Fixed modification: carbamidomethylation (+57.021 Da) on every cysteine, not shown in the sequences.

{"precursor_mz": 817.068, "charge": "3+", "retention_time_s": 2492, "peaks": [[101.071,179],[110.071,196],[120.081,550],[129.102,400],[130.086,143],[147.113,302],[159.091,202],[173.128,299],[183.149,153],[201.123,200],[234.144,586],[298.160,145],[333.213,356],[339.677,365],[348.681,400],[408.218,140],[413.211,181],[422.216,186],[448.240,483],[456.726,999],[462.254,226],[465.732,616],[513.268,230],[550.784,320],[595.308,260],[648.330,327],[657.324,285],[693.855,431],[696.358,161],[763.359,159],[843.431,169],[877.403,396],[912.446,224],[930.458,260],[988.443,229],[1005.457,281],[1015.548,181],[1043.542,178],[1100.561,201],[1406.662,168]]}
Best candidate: RGPHFTFSLGSGSLQNDWEVSK [almost certain, 99%]
Formula: C109H161N31O34
Monoisotopic mass: 2448.1822 Da
Intensity explained: 94%
Backbone bonds with an ion: 15 of 21
Precursor neutral mass: 2448.182 Da
Stretches of unproven order: R1-H4, S11-L14
Ion assignments: 101.071 imm(Q) | 110.071 imm(H) | 120.081 imm(F) | 129.102 y1-H2O | 130.086 y1-NH3 | 147.113 y1 | 159.091 imm(W) | 173.128 internal SL-CO | 201.123 internal SL | 234.144 y2 | 298.160 b5++ | 333.213 y3 | 339.677 b6-H2O++ | 348.681 b6++ | 413.211 b7-H2O++ | 422.216 b7++ | 448.240 b4 | 456.726 b8-H2O++ | 462.254 y4 | 465.732 b8++ | 513.268 b9-H2O++ | 550.784 b10++ | 595.308 b5 | 648.330 y5 | 657.324 b13-H2O++ | 696.358 b6 | 763.359 y6 | 843.431 b7 | 877.403 y7 | 912.446 b8-H2O | 930.458 b8 | 988.443 y8-NH3 | 1005.457 y8 | 1015.548 a9 | 1043.542 b9 | 1100.561 b10 | 1406.662 y13

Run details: The biological source of the sample is Homo sapiens. Sample conditions: run type: fraction series; strain: MHCC97H; material: cells; health: hepatocellular carcinoma; method: Q Exactive, data-dependent LC-MS/MS. Fragmentation by HCD.